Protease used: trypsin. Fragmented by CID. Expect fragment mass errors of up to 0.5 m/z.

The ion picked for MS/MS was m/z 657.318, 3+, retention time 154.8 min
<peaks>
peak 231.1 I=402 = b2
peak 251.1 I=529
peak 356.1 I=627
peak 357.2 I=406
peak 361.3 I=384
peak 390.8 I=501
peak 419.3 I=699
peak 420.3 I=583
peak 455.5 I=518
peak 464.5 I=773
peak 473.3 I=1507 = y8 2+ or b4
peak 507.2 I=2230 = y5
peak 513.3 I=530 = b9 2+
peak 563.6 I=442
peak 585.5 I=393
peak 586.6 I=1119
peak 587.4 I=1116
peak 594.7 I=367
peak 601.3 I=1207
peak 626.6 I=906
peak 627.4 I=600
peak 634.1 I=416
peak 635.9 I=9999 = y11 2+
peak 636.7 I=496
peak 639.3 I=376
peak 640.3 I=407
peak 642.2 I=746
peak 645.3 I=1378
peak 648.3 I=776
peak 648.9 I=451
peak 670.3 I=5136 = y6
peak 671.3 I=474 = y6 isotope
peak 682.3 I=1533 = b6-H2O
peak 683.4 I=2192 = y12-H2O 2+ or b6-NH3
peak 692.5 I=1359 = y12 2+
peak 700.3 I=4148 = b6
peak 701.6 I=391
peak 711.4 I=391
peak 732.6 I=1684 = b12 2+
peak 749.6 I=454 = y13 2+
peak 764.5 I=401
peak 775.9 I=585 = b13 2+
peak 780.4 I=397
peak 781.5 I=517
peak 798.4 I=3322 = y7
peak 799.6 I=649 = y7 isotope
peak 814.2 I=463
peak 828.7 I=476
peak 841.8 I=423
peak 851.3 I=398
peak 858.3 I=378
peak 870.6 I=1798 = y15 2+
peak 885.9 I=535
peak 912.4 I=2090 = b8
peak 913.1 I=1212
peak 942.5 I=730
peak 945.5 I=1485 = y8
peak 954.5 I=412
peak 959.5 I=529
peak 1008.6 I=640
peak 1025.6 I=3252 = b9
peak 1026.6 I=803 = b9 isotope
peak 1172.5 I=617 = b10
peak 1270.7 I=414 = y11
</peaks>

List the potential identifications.
TEIENLPDLFQYSSDAK
Reliability: firm
Runners-up: -

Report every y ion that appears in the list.
y5, y6, y7, y8, y11, y12, y13 and y15.

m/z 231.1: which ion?
m/z 231.1 = b2; the first 2 residues (TE), charge 1+.